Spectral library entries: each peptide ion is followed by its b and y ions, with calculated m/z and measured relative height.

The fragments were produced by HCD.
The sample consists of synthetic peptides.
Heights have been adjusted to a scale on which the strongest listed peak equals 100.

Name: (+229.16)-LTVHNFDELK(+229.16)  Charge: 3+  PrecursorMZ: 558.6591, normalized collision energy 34
340.7183 65 b4^2+
343.2543 5 b1
376.2757 42 y1
397.7397 100 b5^2+
444.3019 14 b2
471.2740 18 b6^2+
489.3598 33 y2
528.7874 37 b7^2+
543.3704 61 b3
566.3034 6 y7^2+
593.3087 20 b8^2+
618.4024 32 y3
649.8508 3 b9^2+
680.4293 16 b4
733.4293 39 y4
794.4722 2 b5
880.4977 20 y5
994.5406 9 y6

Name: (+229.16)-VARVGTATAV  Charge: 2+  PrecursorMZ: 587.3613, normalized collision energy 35
118.0863 21 y1
189.1234 50 y2
290.1711 11 y3
329.2386 28 b1
356.7370 7 b5^2+
361.2082 2 y4
400.2757 6 b2
407.2608 14 b6^2+
442.7794 25 b7^2+
493.3032 100 b8^2+
528.8218 96 b9^2+
774.4468 2 y8
813.5144 2 b6
845.4839 19 y9
884.5515 6 b7
985.5992 6 b8
1056.6364 3 b9

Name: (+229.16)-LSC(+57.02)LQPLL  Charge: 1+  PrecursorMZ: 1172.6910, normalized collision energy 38
245.1860 6 y2
342.2387 6 y3
343.2543 43 b1
430.2863 35 b2
590.3170 100 b3
703.4010 50 b4
831.4596 54 b5
928.5123 2 b6
1041.5964 2 b7

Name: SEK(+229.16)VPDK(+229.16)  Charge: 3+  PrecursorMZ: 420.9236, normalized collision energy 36
217.0819 25 b2
287.6735 12 b3^2+
294.6814 23 y3^2+
344.2156 3 y4^2+
376.2757 66 y1
491.3027 43 y2
522.8445 4 y5^2+
574.3398 97 b3
587.3658 4 y6^2+
588.3555 100 y3
673.4082 7 b4
687.4238 1 y4

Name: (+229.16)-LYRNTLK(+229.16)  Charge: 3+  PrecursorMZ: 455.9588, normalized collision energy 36
245.1835 1 y2^2+
331.7130 13 b3^2+
343.2543 17 b1
376.2757 100 y1
388.7345 5 b4^2+
439.2583 3 b5^2+
489.3598 34 y2
506.3176 15 b2
512.3110 9 y6^2+
590.4075 11 y3
704.4504 11 y4

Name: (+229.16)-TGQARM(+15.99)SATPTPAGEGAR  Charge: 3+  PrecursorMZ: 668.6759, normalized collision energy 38
175.1190 50 y1
303.1775 67 y3
329.1694 33 y7^2+
372.2217 33 b5^2+
489.2416 17 y5
516.2979 17 b3
587.3350 17 b4
657.3315 83 y7
674.3480 17 b11^2+
758.3792 17 y8
855.4319 100 y9

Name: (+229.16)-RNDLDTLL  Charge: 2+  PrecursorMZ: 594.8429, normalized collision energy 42
132.1019 7 y1
245.1860 3 y2
364.7163 6 b4^2+
422.2297 100 b5^2+
472.7536 12 b6^2+
529.2956 2 b7^2+
615.3412 8 b3
728.4252 2 b4
843.4522 18 b5
944.4999 4 b6

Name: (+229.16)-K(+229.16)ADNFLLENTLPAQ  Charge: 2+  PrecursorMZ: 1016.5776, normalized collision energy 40
147.0764 100 y1
218.1135 83 y2
315.1663 87 y3
428.2504 7 y4
587.4281 28 b1
630.8895 60 b7^2+
658.4652 8 b2
695.4108 45 b8^2+
752.4322 17 b9^2+
773.4922 37 b3
887.5351 22 b4
1034.6035 27 b5
1147.6876 25 b6
1260.7716 10 b7
1389.8142 7 b8
1503.8572 5 b9

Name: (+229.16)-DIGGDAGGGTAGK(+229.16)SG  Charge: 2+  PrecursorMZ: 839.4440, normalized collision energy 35
345.1971 94 b1
458.2812 34 b2
515.3027 17 b3
520.3292 11 y3
572.3242 10 b4
577.3507 32 y4
648.3878 17 y5
687.3511 100 b5
749.4355 10 y6
758.4120 50 b13^2+
801.9280 15 b14^2+
806.4570 12 y7
815.4097 12 b7
863.4784 15 y8
872.4312 9 b8
920.4999 26 y9
929.4526 7 b9
991.5370 60 y10
1030.5002 9 b10
1101.5374 8 b11
1106.5640 4 y11
1158.5588 5 b12
1163.5854 10 y12
1220.6068 27 y13
1333.6909 17 y14

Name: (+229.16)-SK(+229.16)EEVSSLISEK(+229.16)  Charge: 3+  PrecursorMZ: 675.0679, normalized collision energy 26
376.2757 17 y1
402.2550 8 b3^2+
466.7763 21 b4^2+
505.3183 14 y2
516.3105 21 b5^2+
559.8265 22 b6^2+
592.3503 70 y3
603.3425 39 b7^2+
659.8846 92 b8^2+
705.4344 43 y4
716.4266 100 b9^2+
759.9426 21 b10^2+
818.5185 8 y5
824.4639 17 b11^2+
905.5505 8 y6
992.5825 14 y7
1031.6138 4 b5
1091.6510 7 y8
1118.6458 3 b6

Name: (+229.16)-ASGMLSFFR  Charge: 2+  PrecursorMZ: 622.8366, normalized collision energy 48
175.1190 94 y1
301.2073 29 b1
322.1874 12 y2
388.2393 16 b2
445.2608 65 b3
469.2558 7 y3
556.2878 11 y4
576.3013 100 b4
669.3719 5 y5
689.3854 38 b5
776.4174 24 b6
857.4338 4 y7
923.4858 2 b7
944.4658 6 y8